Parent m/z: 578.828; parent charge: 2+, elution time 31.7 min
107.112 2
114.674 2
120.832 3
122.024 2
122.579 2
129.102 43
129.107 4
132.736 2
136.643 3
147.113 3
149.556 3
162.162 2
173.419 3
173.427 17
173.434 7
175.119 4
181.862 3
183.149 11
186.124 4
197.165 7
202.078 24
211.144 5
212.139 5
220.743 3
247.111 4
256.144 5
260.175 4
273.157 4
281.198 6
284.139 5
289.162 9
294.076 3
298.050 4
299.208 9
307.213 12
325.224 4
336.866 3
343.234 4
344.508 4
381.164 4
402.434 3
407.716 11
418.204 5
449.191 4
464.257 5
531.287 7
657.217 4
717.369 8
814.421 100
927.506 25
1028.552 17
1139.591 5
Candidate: KTIPWLENR
Reliability: 99%
Measured neutral mass: 1155.641 Da; Order not shown by the fragments: none
Ions assigned: 175.12 is y1 | 183.15 is int. IP-CO | 211.14 is int. IP | 212.14 is b2-H2O | 256.14 is int. PW-CO | 284.14 is int. PW | 289.16 is y2 | 325.22 is b3-H2O | 343.23 is b3 | 407.72 is y6 2+ | 418.20 is y3 | 464.26 is y7 2+ | 531.29 is y4 | 717.37 is y5 | 814.42 is y6 | 927.51 is y7 | 1028.55 is y8

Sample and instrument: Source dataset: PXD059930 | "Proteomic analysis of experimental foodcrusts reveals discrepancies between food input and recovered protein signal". Enzyme used for proteolysis: trypsin. Instrument: Orbitrap Fusion, HCD.